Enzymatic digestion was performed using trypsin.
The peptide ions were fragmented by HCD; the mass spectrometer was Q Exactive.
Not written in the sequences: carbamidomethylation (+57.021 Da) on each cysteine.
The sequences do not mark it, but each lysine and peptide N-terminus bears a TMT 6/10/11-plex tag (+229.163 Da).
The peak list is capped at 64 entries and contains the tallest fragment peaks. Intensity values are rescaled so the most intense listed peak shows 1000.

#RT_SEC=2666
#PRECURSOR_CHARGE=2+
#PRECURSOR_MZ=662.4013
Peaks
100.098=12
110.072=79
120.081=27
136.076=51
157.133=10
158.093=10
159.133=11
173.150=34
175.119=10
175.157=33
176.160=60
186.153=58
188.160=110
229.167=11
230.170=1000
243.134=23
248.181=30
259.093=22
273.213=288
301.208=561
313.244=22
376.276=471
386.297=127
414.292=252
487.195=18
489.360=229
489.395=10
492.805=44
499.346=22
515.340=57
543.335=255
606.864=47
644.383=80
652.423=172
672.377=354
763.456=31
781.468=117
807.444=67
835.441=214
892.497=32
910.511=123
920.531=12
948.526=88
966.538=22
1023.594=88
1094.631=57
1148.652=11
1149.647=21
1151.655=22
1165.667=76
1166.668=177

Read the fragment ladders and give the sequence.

The 2+ precursor ion, m/z 662.4013, has neutral mass 1322.788 Da.

The y series goes from the C-terminus, and its starting value is water plus a proton (19.018):
y1 376.276: +357.258 = K(+229.16)
y2 489.360: +113.084 = L/I
y3 652.423: +163.063 = Y
y4 781.468: +129.045 = E
y5 910.511: +129.043 = E
y6 1023.594: +113.083 = L/I
MH+ - last y ion: 300.20 = A with the terminal +229.16

For the b series, read from the N-terminus and start from a proton (1.007):
b1 301.208: +300.201 = A with the terminal +229.16
b2 414.292: +113.084 = L/I
b3 543.335: +129.043 = E
b4 672.377: +129.042 = E
b5 835.441: +163.064 = Y
b6 948.526: +113.085 = L/I
MH+ less water exceeds the last b ion by 357.26, corresponding to K(+229.16)

The spectrum is assigned to AIEEYLK, calculated mass 1322.785 Da. These steps cannot tell L from I.

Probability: 99%
Peak identities: y1 at 376.276; y2 at 489.360; y3 at 652.423; y4 at 781.468; y5 at 910.511; y6 at 1023.594; b1 at 301.208; b2 at 414.292; b3 at 543.335; b4 at 672.377; b5 at 835.441; b6 at 948.526; y4-H2O at 763.456; y5-H2O at 892.497; a1 at 273.213; a2 at 386.297; a3 at 515.340; a4 at 644.383; a5 at 807.444; a6 at 920.531; internal-IE at 243.134; internal-EE at 259.093; Imm-Y at 136.076; cleaved tag at 230.170